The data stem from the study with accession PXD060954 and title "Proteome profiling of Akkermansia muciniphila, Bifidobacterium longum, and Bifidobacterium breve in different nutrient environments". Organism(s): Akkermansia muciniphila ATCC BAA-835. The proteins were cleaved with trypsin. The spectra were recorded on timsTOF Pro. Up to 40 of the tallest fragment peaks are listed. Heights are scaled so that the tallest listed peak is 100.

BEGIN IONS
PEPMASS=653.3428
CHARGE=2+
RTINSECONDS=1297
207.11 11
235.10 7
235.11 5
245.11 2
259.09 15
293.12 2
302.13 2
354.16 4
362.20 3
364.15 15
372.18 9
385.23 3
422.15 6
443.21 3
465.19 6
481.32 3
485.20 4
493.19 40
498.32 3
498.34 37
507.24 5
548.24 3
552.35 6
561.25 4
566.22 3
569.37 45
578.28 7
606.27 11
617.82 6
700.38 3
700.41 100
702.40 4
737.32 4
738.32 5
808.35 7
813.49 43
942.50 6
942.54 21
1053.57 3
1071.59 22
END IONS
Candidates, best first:
1. AYEEIMAPLLR [99%]
Modified residues: none; Chemical formula: C59H96N14O17S; Cleavages seen: 7 of 10; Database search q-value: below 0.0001; Protein: Uracil-DNA glycosylase superfamily (Amuc_0613, B2UPH3); Position in protein: 156-166; Taxon: Akkermansia muciniphila; Precursor neutral mass: 1304.671 Da
Peaks accounted for:
* 207.11 = a2
* 235.11 = b2
* 364.15 = b3
* 422.15 = YEE internal
* 465.19 = a4
* 481.32 = y4-17
* 493.19 = b4
* 498.34 = y4
* 552.35 = y5-17
* 569.37 = y5
* 578.28 = a5
* 606.27 = b5
* 617.82 = y10^2+
* 700.41 = y6
* 737.32 = b6
* 808.35 = b7
* 813.49 = y7
* 942.54 = y8
* 1053.57 = y9-18
* 1071.59 = y9